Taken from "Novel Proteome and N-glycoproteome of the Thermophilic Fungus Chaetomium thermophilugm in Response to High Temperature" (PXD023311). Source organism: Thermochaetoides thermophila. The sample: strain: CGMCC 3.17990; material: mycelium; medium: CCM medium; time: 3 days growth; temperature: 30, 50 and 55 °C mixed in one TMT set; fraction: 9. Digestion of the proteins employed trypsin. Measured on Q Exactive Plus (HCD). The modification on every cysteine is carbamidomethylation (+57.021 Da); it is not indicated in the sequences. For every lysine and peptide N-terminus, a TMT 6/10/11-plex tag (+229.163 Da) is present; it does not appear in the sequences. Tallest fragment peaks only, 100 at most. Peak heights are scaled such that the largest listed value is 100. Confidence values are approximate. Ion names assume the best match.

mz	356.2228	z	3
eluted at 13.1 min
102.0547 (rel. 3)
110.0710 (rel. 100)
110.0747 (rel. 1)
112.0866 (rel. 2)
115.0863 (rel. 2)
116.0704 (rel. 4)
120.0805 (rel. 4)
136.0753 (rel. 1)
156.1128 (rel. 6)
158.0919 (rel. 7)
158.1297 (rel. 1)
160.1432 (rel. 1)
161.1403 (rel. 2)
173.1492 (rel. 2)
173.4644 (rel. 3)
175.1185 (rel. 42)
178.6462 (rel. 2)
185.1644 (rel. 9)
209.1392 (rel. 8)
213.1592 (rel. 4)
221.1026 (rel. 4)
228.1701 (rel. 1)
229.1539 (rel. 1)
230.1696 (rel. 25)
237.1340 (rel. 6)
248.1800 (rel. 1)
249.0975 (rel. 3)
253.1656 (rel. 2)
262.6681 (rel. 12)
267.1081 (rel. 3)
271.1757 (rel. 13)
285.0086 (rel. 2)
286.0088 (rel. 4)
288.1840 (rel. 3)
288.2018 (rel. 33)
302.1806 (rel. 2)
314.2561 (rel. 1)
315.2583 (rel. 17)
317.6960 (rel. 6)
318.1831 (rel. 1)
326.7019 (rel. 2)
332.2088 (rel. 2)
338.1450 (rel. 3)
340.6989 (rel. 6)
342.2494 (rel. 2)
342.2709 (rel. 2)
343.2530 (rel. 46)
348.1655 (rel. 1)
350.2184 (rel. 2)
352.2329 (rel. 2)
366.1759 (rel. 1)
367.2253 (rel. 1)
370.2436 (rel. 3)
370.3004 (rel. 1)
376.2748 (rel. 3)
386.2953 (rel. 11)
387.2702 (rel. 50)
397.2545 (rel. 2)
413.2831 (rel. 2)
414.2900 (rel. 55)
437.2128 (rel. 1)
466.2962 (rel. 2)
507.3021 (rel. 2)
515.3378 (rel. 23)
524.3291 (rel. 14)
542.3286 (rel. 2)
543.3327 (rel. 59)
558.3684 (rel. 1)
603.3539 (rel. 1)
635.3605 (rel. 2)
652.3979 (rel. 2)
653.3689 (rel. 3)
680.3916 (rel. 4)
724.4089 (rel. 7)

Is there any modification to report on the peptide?
None to report.

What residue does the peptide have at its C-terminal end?
Arginine, R.

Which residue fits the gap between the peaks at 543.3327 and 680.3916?
The separation is 137.0589, consistent with histidine (H) at residue mass 137.0589.

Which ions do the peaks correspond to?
[(175.1185, "y1"), (288.2018, "y2"), (387.2702, "y3"), (524.3291, "y4"), (262.6681, "y4^2"), (653.3689, "y5"), (724.4089, "y6"), (343.2530, "b1"), (414.2900, "b2"), (543.3327, "b3"), (680.3916, "b4"), (340.6989, "b4^2"), (158.0919, "y1-NH3"), (271.1757, "y2-NH3"), (370.2436, "y3-NH3"), (507.3021, "y4-NH3"), (635.3605, "y5-H2O"), (318.1831, "y5-H2O^2"), (315.2583, "a1"), (386.2953, "a2"), (515.3378, "a3"), (652.3979, "a4"), (350.2184, "p-H2O^3"), (185.1644, "int(VL-CO)"), (209.1392, "int(HV-CO)"), (213.1592, "int(VL)"), (237.1340, "int(HV)"), (249.0975, "int(EH-H2O)"), (267.1081, "int(EH)"), (338.1450, "int(AEH)"), (348.1655, "int(EHV-H2O)"), (366.1759, "int(EHV)"), (437.2128, "int(AEHV)"), (102.0547, "imm(E)"), (110.0710, "imm(H)"), (112.0866, "imm(R-NH3)"), (230.1696, "cleaved tag")]

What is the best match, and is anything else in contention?
- LAEHVLR [0.99]

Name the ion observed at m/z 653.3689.
m/z 653.3689: y5, the last 5 residues (EHVLR), charge 1+.